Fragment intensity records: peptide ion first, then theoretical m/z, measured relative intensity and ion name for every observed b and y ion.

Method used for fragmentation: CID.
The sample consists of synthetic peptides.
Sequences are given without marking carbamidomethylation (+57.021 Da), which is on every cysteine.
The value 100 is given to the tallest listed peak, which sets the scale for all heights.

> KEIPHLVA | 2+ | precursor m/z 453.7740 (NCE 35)
189.123 = 8.0 "y2"
234.644 = 2.0 "b4²⁺"
258.145 = 2.0 "b2"
302.207 = 2.0 "y3"
303.174 = 16.0 "b5²⁺"
359.716 = 61.0 "b6²⁺"
371.229 = 16.0 "b3"
409.250 = 100.0 "b7²⁺"
439.266 = 2.0 "y4"
536.319 = 21.0 "y5"
605.341 = 17.0 "b5"
649.403 = 4.0 "y6"
718.425 = 17.0 "b6"
778.446 = 7.0 "y7"

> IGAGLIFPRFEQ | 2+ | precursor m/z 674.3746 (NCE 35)
242.150 = 1.0 "b3"
276.119 = 1.0 "y2"
299.171 = 11.0 "b4"
412.255 = 28.0 "b5"
423.187 = 2.0 "y3"
525.340 = 24.0 "b6"
553.803 = 2.0 "y9²⁺"
579.289 = 4.0 "y4"
589.322 = 4.0 "y10²⁺"
601.340 = 7.0 "b11²⁺"
617.833 = 4.0 "y11²⁺"
769.461 = 2.0 "b8"
823.410 = 100.0 "y6"
925.562 = 2.0 "b9"
936.494 = 63.0 "y7"
1049.578 = 4.0 "y8"
1072.630 = 2.0 "b10"
1106.599 = 5.0 "y9"
1201.673 = 8.0 "b11"
1234.658 = 1.0 "y11"

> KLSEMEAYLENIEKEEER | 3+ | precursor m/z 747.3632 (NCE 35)
242.186 = 2.0 "b2"
281.627 = 1.0 "y4²⁺"
304.162 = 8.0 "y2"
329.218 = 2.0 "b3"
345.674 = 4.0 "y5²⁺"
359.676 = 2.0 "b6²⁺"
410.196 = 1.0 "y6²⁺"
433.204 = 5.0 "y3"
466.738 = 2.0 "y7²⁺"
476.726 = 3.0 "b8²⁺"
523.759 = 8.0 "y8²⁺"
533.268 = 5.0 "b9²⁺"
562.247 = 15.0 "y4"
588.281 = 2.0 "y9²⁺"
589.301 = 13.0 "b5"
597.789 = 4.0 "b10²⁺"
644.823 = 8.0 "y10²⁺"
654.811 = 9.0 "b11²⁺"
690.342 = 19.0 "y5"
711.353 = 18.0 "b12²⁺"
718.344 = 20.0 "b6"
726.354 = 33.0 "y11²⁺"
761.873 = 6.0 "y12²⁺"
789.381 = 9.0 "b7"
819.384 = 23.0 "y6"
826.394 = 17.0 "y13²⁺"
891.914 = 11.0 "y14²⁺"
904.443 = 10.0 "b15²⁺"
932.468 = 10.0 "y7"
952.444 = 10.0 "b8"
956.436 = 13.0 "y15²⁺"
968.964 = 8.0 "b16²⁺"
999.952 = 100.0 "y16²⁺"
1033.485 = 15.0 "b17²⁺"
1046.511 = 9.0 "y8"
1056.494 = 83.0 "y17²⁺"
1065.529 = 6.0 "b9"
1175.554 = 4.0 "y9"
1194.571 = 7.0 "b10"
1288.638 = 3.0 "y10"
1308.614 = 3.0 "b11"
1421.698 = 2.0 "b12"
1550.741 = 3.0 "b13"

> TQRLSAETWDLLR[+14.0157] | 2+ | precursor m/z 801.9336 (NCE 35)
302.219 = 3.0 "y2"
329.188 = 1.0 "b6²⁺"
386.215 = 5.0 "b3"
409.232 = 2.0 "y6²⁺"
415.303 = 52.0 "y3"
499.299 = 4.0 "b4"
530.330 = 7.0 "y4"
537.272 = 1.0 "b9²⁺"
586.331 = 4.0 "b5"
594.786 = 5.0 "b10²⁺"
651.328 = 6.0 "b11²⁺"
657.368 = 5.0 "b6"
687.380 = 9.0 "y11²⁺"
716.409 = 10.0 "y5"
751.410 = 7.0 "y12²⁺"
786.410 = 24.0 "b7"
817.457 = 20.0 "y6"
887.458 = 5.0 "b8"
946.499 = 10.0 "y7"
1017.536 = 12.0 "y8"
1073.537 = 10.0 "b9"
1104.568 = 19.0 "y9"
1188.564 = 100.0 "b10"
1217.652 = 21.0 "y10"
1301.648 = 10.0 "b11"
1414.733 = 22.0 "b12"

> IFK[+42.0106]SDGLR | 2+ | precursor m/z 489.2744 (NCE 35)
175.119 = 5.0 "y1"
261.160 = 23.0 "b2"
288.203 = 2.0 "y2"
317.166 = 1.0 "b5²⁺"
345.224 = 12.0 "y3"
345.676 = 3.0 "b6²⁺"
359.198 = 21.0 "y6²⁺"
402.219 = 2.0 "b7²⁺"
431.265 = 50.0 "b3"
432.732 = 43.0 "y7²⁺"
460.251 = 17.0 "y4"
518.297 = 3.0 "b4"
547.283 = 66.0 "y5"
633.324 = 5.0 "b5"
717.389 = 100.0 "y6"
803.430 = 4.0 "b7"
864.457 = 10.0 "y7"

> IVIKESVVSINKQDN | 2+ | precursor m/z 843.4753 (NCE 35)
326.244 = 2.0 "b3"
376.146 = 2.0 "y3"
454.339 = 3.0 "b4"
504.241 = 6.0 "y4"
583.381 = 9.0 "b5"
618.284 = 18.0 "y5"
655.906 = 2.0 "b12²⁺"
670.413 = 7.0 "b6"
680.857 = 14.0 "y12²⁺"
719.935 = 12.0 "b13²⁺"
731.368 = 8.0 "y6"
737.399 = 15.0 "y13²⁺"
769.482 = 19.0 "b7"
777.448 = 100.0 "b14²⁺"
786.933 = 14.0 "y14²⁺"
818.400 = 45.0 "y7"
868.550 = 23.0 "b8"
917.469 = 25.0 "y8"
955.582 = 7.0 "b9"
1016.537 = 6.0 "y9"
1068.666 = 13.0 "b10"
1103.569 = 14.0 "y10"
1182.709 = 6.0 "b11"
1232.612 = 13.0 "y11"
1310.804 = 9.0 "b12"
1360.707 = 4.0 "y12"
1473.791 = 2.0 "y13"

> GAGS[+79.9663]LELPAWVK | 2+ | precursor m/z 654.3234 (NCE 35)
246.181 = 5.0 "y2"
353.086 = 1.0 "b4"
432.261 = 5.0 "y3"
503.298 = 4.0 "y4"
561.783 = 4.0 "y9²⁺"
590.294 = 4.0 "y10²⁺"
595.212 = 6.0 "b6"
600.350 = 58.0 "y5"
625.813 = 100.0 "y11²⁺"
708.296 = 5.0 "b7"
713.434 = 29.0 "y6"
805.349 = 1.0 "b8"
842.477 = 27.0 "y7"
876.386 = 2.0 "b9"
955.561 = 6.0 "y8"
1062.466 = 3.0 "b10"
1122.559 = 3.0 "y9"
1161.534 = 5.0 "b11"
1179.581 = 8.0 "y10"